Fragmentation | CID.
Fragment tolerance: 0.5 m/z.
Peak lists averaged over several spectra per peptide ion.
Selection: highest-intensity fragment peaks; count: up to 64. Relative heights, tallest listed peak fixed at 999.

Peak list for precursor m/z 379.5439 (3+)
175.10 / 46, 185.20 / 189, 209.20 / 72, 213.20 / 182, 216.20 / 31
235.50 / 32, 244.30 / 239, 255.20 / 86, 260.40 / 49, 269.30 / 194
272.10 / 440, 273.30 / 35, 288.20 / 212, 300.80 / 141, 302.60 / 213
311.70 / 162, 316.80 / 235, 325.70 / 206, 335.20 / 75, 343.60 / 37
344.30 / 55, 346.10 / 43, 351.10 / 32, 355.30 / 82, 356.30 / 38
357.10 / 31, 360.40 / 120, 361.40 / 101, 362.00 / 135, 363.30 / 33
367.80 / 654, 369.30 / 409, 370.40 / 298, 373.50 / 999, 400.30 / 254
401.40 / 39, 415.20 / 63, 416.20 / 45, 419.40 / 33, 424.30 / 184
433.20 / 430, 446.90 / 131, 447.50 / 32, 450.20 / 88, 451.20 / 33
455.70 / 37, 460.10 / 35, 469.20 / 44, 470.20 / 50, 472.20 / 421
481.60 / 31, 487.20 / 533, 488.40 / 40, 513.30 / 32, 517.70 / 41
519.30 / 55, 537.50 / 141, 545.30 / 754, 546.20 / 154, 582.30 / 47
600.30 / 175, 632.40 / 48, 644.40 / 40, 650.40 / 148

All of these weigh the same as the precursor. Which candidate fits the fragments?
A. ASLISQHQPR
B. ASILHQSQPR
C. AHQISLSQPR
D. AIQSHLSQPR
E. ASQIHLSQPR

Answer C: AHQISLSQPR. The b and y ions that match come to 10 for A, 10 for B, 17 for C, 15 for D and 14 for E.

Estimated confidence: near certain
Peak annotations: 175.10 = y1, 209.20 = b2, 244.30 = y4^2, 255.20 = y2-NH3, 269.30 = b5^2, 272.10 = y2, 300.80 = y5^2, 316.80 = b6-H2O^2, 325.70 = b6^2, 344.30 = y6^2, 360.40 = b7-H2O^2, 369.30 = b7^2, 373.50 = p-H2O^3, 400.30 = y3, 401.40 = y3+i, 424.30 = b8-H2O^2, 433.20 = b8^2, 450.20 = b4, 451.20 = b4+i, 469.20 = y4-H2O, 487.20 = y4, 488.40 = y4+i, 600.30 = y5, 650.40 = b6